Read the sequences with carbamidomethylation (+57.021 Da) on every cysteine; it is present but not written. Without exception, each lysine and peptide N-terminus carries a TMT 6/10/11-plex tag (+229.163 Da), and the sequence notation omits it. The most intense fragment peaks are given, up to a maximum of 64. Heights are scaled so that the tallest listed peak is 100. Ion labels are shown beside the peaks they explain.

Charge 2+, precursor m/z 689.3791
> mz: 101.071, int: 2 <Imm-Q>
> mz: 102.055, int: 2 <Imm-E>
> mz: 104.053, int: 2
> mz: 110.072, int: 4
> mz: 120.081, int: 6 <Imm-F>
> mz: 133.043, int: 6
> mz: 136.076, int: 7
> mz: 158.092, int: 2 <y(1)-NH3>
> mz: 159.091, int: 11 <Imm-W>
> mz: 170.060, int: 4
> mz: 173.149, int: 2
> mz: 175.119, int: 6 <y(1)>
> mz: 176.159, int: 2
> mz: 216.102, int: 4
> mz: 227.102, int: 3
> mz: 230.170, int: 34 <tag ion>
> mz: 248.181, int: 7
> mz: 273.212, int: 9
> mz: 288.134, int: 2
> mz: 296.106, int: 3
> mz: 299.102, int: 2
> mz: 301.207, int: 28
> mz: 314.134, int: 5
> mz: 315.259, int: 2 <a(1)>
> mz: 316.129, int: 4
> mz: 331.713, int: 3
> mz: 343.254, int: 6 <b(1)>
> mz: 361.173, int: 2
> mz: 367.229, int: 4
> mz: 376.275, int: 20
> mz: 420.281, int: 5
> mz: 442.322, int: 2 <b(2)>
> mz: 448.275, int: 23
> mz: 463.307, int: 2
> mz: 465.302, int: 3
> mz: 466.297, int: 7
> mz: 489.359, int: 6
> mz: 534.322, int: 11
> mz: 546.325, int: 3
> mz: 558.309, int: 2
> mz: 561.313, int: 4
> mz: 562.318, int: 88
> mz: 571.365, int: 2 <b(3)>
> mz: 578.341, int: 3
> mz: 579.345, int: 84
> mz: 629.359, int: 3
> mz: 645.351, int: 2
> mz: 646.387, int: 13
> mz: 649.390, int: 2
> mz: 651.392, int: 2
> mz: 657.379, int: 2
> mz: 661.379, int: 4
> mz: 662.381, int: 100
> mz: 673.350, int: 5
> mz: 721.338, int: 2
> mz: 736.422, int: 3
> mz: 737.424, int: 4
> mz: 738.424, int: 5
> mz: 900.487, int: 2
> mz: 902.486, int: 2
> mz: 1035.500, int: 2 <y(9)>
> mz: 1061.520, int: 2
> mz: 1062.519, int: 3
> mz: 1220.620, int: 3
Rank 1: LVEFQGGWGR
Reliability: 0.90
Modifications: only the fixed ones
Calculated mass: 1376.7404 Da
Error: +2.4 ppm
Explained intensity: 13%
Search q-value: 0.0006
Observed mass: 1376.744 Da
Residues whose order the peaks leave open: F4-G9

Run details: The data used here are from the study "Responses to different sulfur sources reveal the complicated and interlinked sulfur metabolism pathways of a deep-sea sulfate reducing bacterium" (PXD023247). Sample organism: Oceanidesulfovibrio marinus. Sample conditions: run type: fraction series; strain: CS1; material: cells. The proteins had been digested by trypsin. The spectra come from Q Exactive Plus, and fragmentation was by HCD.